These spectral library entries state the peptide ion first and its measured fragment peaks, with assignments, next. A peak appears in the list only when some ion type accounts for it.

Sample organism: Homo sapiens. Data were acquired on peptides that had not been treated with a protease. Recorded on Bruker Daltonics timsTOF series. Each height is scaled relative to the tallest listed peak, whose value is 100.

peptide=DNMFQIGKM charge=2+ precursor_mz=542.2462
448.26,100 (y4)
723.38,100 (y6)
335.17,85 (y3)
559.29,62 (y5-17)
230.07,58 (b2)
854.44,51 (y7)
344.08,51 (b3-17)
508.18,45 (b4)
Confidence: 0.99